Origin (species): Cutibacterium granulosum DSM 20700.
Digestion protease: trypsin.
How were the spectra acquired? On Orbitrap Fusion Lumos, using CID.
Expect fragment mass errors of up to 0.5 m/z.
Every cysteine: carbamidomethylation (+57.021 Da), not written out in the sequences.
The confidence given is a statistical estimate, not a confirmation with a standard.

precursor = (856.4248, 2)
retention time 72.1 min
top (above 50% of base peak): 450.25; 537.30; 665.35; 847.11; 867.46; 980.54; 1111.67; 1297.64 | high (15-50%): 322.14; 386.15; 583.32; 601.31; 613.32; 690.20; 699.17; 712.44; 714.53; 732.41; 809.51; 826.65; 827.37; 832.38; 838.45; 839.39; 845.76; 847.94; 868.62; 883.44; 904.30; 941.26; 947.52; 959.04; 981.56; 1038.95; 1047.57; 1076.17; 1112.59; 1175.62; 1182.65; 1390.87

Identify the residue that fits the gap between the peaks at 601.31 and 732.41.
The gap equals 131.10 and corresponds to methionine (M), which has a residue mass of 131.04.

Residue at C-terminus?
Arginine, i.e. R.

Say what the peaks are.
867.46 -> y7, 980.54 -> y8, 537.30 -> y5, 1111.67 -> y9, 665.35 -> y6, 847.11 -> prec-H2O²⁺, 450.25 -> y4, 1297.64 -> y11, 868.62 -> y7 isotope, 1182.65 -> y10, 1112.59 -> y9 isotope, 981.56 -> y8 isotope, 1047.57 -> b9, 322.14 -> y2, 732.41 -> b7, 1175.62 -> b10, 601.31 -> b6, 699.17 -> y12²⁺, 583.32 -> b6-H2O

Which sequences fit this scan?
1. TTLVDAMLW(ox)QSGAFR (0.99)

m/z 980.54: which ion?
The ion at m/z 980.54 is y8, corresponding to the last 8 residues (LWQSGAFR), charge 1+.

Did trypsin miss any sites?
None.